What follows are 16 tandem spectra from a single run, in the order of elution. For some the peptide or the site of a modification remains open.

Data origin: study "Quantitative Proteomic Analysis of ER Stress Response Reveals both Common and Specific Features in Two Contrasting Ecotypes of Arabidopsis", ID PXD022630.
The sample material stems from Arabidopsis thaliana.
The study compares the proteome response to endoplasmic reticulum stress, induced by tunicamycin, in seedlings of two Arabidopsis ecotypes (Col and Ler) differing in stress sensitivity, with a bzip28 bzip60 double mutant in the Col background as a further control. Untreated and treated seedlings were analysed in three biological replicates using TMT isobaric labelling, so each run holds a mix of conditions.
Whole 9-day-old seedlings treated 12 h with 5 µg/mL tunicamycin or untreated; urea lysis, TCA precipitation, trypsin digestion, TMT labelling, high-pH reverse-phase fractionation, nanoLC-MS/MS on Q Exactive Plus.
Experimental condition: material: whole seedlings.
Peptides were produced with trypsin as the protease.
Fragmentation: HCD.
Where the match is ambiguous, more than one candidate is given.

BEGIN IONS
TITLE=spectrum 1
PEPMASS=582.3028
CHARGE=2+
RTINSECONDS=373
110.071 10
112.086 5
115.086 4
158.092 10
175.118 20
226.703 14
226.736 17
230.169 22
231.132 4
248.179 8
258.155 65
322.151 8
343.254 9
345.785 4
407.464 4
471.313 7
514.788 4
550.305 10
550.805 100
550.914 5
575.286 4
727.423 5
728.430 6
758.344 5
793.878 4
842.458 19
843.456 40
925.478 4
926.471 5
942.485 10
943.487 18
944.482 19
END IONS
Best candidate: [+229.1629]-LQQQDM[+15.9949]R [0.95]
Modifications: a TMT 6/10/11-plex tag on the N-terminus and oxidation on M6 | Backbone bonds with an ion: 5 of 6
Peaks accounted for:
175.118 → y1
322.151 → y2
343.254 → b1
471.313 → b2
727.423 → b4
842.458 → b5
158.092 → y1-17
258.155 → y2-64
925.478 → b6-64
550.305 → prec-64^2
112.086 → immonium R-17
230.169 → intact tag
926.471 → b6-64+i

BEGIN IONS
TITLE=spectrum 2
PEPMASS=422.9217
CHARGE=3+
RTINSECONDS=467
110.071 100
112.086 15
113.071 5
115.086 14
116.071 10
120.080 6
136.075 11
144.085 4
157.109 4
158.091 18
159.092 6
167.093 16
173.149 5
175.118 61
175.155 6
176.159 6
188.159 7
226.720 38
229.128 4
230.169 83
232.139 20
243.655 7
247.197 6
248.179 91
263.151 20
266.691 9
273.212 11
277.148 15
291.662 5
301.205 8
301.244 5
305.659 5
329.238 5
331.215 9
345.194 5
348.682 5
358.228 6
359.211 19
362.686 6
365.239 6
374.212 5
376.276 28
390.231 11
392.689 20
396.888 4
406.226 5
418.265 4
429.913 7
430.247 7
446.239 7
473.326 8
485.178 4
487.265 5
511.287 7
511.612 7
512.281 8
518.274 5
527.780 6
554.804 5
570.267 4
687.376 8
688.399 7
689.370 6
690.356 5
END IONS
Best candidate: no peptide assigned

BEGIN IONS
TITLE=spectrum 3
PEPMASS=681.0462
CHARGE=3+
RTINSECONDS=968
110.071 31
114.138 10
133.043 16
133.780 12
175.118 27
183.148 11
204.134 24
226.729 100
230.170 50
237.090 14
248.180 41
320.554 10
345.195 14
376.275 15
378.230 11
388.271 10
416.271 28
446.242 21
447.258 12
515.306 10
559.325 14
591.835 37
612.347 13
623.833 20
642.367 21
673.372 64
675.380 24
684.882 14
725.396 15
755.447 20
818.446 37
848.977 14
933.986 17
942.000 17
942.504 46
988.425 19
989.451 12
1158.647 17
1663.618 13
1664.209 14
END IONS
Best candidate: [+229.1629]-DTLNPIPSRPESEK[+229.1629] [0.98]
Modifications: a TMT 6/10/11-plex tag on the N-terminus and a TMT 6/10/11-plex tag on K14 | Backbone bonds with an ion: 8 of 13
Peaks accounted for:
376.275 → y1
818.446 → y5
1158.647 → y8
684.882 → y10^2
848.977 → y13^2
345.195 → b1
446.242 → b2
559.325 → b3
673.372 → b4
612.347 → b9^2
725.396 → b11^2
675.380 → prec-17^3
230.170 → intact tag

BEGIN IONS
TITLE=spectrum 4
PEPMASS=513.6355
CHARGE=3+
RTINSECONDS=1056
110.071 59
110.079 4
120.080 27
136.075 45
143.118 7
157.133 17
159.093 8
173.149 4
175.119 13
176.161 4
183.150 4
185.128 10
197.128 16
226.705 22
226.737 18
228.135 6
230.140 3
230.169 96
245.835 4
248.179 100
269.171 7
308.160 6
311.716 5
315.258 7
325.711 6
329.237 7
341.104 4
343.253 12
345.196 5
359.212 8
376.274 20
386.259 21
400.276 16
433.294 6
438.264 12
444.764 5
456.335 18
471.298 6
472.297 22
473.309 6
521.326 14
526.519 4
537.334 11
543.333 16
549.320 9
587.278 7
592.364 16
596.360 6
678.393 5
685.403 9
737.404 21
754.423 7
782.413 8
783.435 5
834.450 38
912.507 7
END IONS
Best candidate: no peptide assigned

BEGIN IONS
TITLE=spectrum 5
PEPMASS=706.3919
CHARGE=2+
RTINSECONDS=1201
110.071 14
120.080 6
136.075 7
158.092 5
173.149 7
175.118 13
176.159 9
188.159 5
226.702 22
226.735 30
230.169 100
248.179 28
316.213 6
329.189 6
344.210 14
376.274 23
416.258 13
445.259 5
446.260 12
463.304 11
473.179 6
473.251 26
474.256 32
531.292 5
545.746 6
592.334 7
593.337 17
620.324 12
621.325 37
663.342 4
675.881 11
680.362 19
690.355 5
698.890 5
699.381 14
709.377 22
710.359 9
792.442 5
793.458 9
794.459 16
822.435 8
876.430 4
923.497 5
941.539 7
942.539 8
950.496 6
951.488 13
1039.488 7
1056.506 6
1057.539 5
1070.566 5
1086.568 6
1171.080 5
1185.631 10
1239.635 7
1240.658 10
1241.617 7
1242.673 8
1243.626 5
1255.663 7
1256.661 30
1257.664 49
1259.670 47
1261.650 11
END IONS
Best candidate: [+229.1629]-NEFSLESK[+229.1629] [0.60] or [+229.1629]-NEFSIESK[+229.1629] [0.30]
The I/L forms fit the peaks equally well.
Peaks accounted for, assuming the first:
376.274 → y1
463.304 → y2
592.334 → y3
792.442 → y5
344.210 → b1
473.251 → b2
620.324 → b3
316.213 → a1
445.259 → a2
120.080 → immonium F
230.169 → intact tag

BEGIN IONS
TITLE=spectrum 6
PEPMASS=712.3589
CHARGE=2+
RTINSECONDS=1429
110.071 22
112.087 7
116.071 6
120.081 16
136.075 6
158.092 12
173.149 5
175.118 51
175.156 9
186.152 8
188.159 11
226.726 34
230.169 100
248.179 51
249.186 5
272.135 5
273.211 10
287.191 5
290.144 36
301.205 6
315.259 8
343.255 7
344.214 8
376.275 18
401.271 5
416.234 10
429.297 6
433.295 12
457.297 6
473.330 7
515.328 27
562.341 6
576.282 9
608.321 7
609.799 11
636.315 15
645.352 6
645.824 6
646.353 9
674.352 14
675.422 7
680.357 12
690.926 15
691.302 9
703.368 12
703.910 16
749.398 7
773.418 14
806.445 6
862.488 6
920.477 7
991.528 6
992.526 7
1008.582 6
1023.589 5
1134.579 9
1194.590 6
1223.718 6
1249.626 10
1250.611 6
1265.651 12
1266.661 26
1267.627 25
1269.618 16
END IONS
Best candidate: [+229.1629]-GGIGC[+57.0215]VFVDDR [0.95]
Modifications: a TMT 6/10/11-plex tag on the N-terminus and carbamidomethylation on C5 | Backbone bonds with an ion: 8 of 10 | Organism: Arabidopsis thaliana
Peaks accounted for:
175.118 → y1
290.144 → y2
287.191 → b1
344.214 → b2
457.297 → b3
674.352 → b5
773.418 → b6
920.477 → b7
1134.579 → b9
1249.626 → b10
158.092 → y1-17
272.135 → y2-18
429.297 → a3
646.353 → a5
703.368 → prec-18^2
112.087 → immonium R-17
120.081 → immonium F
230.169 → intact tag
1250.611 → b10+i
Likely co-fragmented peptide: [+229.1629]-ADGYILEGK[+229.1629] (2+, m/z 712.41): y1 376.275, b2 416.234, y2 433.295, y3 562.341, b4 636.315, y4 675.422, b5 749.398, b6 862.488, b7 991.528, y7 1008.582

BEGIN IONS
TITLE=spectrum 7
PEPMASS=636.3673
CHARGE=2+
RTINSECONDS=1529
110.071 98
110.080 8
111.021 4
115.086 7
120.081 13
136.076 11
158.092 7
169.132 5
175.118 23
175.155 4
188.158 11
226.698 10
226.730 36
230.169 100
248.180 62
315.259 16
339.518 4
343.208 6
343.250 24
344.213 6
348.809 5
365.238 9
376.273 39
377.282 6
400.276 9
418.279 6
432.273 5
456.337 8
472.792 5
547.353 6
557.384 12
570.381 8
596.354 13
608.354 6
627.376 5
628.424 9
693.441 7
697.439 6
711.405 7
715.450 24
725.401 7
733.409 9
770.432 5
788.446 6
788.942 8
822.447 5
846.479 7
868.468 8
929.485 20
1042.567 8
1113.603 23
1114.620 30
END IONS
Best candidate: [+229.1629]-LGFEGYK[+229.1629] [0.90]
Modifications: a TMT 6/10/11-plex tag on the N-terminus and a TMT 6/10/11-plex tag on K7 | Backbone bonds with an ion: 6 of 6
Peaks accounted for:
376.273 → y1
596.354 → y3
725.401 → y4
929.485 → y6
343.250 → b1
400.276 → b2
547.353 → b3
733.409 → b5
315.259 → a1
627.376 → prec-18^2
120.081 → immonium F
136.076 → immonium Y
230.169 → intact tag
377.282 → y1+i

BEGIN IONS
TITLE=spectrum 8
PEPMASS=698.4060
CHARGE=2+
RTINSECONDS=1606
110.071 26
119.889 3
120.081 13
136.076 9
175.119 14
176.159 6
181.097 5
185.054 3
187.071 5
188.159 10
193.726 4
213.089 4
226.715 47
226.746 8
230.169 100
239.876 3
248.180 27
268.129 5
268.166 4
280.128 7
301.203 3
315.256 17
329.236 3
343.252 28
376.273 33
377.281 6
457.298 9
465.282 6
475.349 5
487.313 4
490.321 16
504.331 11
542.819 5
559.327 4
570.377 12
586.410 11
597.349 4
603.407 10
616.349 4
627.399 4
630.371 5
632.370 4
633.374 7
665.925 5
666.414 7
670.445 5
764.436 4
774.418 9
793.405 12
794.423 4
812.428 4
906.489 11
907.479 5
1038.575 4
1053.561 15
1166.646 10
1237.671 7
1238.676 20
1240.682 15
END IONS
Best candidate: [+229.1629]-IFIC[+57.0215]EQK[+229.1629] [0.95]
Modifications: a TMT 6/10/11-plex tag on the N-terminus, carbamidomethylation on C4 and a TMT 6/10/11-plex tag on K7 | Backbone bonds with an ion: 6 of 6
Peaks accounted for:
376.273 → y1
504.331 → y2
633.374 → y3
793.405 → y4
906.489 → y5
1053.561 → y6
343.252 → b1
490.321 → b2
603.407 → b3
487.313 → y2-17
616.349 → y3-17
315.256 → a1
120.081 → immonium F
230.169 → intact tag
377.281 → y1+i
907.479 → y5+i

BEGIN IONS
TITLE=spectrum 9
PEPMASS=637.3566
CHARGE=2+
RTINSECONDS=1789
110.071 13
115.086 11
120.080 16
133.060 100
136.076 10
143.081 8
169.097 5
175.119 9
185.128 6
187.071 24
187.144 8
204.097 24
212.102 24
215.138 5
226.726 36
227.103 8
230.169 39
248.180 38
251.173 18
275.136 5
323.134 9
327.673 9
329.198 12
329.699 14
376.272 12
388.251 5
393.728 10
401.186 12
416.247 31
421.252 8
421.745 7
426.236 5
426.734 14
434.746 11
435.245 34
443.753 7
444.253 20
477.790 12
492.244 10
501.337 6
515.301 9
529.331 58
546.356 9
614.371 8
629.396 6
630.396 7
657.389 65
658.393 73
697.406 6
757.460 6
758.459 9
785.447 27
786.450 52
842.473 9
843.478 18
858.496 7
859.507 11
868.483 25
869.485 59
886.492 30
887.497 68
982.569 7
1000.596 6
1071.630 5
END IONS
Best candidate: no reliable match

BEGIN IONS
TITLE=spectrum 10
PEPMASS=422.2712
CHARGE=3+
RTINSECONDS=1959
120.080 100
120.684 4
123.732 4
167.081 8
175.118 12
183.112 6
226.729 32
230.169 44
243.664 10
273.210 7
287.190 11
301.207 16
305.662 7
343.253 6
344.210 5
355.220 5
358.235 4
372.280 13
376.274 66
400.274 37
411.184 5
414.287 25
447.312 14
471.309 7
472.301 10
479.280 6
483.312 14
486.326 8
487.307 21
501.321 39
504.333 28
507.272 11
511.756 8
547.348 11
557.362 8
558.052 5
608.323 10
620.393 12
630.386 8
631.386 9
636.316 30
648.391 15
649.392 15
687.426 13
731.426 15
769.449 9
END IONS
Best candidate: unknown

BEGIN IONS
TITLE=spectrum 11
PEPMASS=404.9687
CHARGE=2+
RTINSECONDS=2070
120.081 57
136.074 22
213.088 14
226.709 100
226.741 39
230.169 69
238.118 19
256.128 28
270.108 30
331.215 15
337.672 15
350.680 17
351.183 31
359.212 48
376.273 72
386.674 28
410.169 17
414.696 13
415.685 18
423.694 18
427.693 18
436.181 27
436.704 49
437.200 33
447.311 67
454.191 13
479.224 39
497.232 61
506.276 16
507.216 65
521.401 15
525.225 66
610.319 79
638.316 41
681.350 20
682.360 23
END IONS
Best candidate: not identified

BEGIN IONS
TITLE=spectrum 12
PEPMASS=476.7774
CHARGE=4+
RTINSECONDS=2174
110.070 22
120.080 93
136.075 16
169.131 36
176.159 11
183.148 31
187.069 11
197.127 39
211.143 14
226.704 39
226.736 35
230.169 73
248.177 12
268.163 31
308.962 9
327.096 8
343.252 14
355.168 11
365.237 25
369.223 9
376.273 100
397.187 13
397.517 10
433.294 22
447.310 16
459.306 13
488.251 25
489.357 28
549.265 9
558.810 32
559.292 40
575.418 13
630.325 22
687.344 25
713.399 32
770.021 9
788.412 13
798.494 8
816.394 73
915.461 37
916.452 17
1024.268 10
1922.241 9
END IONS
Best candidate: none found

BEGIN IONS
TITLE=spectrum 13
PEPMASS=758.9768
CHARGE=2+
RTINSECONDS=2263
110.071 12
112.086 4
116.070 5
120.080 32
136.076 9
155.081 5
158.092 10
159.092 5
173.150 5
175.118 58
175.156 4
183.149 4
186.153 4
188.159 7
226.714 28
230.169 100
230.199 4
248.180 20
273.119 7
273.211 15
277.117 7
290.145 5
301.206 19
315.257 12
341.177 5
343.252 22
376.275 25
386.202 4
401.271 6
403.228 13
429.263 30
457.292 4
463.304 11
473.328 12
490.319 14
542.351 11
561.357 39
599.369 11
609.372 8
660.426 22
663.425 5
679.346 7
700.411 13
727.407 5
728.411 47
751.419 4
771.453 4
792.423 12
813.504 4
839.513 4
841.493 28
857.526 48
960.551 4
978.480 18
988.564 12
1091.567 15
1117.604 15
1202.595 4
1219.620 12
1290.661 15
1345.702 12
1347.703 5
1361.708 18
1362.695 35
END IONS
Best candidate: [+229.1629]-LFAVPPSISK[+229.1629] [0.95]
Modifications: a TMT 6/10/11-plex tag on the N-terminus and a TMT 6/10/11-plex tag on K10 | Backbone bonds with an ion: 7 of 9 | Organism: Arabidopsis thaliana
Peaks accounted for:
376.275 → y1
463.304 → y2
663.425 → y4
857.526 → y6
429.263 → y6^2
343.252 → b1
490.319 → b2
561.357 → b3
660.426 → b4
839.513 → y6-18
315.257 → a1
120.080 → immonium F
230.169 → intact tag

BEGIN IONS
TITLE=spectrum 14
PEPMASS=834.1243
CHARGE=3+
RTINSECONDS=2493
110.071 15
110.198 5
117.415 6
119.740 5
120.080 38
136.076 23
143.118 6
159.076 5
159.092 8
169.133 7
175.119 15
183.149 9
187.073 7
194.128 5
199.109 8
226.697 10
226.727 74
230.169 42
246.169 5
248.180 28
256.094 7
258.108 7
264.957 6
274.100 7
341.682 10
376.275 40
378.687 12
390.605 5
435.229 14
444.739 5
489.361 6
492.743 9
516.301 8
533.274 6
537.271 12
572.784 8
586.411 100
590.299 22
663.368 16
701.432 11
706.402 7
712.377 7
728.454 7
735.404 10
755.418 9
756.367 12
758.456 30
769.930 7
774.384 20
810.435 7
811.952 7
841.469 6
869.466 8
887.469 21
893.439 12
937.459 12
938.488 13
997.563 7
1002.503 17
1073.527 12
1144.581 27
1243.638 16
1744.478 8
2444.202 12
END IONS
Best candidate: unknown

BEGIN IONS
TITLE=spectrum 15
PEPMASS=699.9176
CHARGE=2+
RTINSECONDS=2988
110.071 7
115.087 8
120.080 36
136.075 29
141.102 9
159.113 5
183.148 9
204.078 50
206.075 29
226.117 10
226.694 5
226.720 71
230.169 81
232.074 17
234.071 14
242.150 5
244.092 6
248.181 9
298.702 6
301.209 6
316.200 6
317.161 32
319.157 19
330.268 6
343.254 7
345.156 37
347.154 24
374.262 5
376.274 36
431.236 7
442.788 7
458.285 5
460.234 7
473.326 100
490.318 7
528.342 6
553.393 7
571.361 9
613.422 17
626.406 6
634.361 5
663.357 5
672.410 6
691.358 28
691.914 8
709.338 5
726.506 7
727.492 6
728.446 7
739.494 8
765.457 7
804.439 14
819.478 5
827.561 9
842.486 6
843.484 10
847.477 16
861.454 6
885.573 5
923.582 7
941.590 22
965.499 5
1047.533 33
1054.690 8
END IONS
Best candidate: no confident match

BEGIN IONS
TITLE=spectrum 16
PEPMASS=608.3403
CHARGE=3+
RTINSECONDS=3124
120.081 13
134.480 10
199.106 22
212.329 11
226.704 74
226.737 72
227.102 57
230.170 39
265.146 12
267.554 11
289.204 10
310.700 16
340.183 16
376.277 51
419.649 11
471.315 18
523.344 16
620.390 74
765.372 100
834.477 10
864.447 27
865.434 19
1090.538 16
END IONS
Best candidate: [+229.1629]-SWFDVPELPFK[+229.1629] [0.95]
Modifications: a TMT 6/10/11-plex tag on the N-terminus and a TMT 6/10/11-plex tag on K11 | Backbone bonds with an ion: 6 of 10
Peaks accounted for:
376.277 → y1
523.344 → y2
620.390 → y3
310.700 → y3^2
765.372 → b4
864.447 → b5
1090.538 → b7
289.204 → a1
199.106 → internal PE-28
227.102 → internal PE
340.183 → internal PEL
120.081 → immonium F
230.170 → intact tag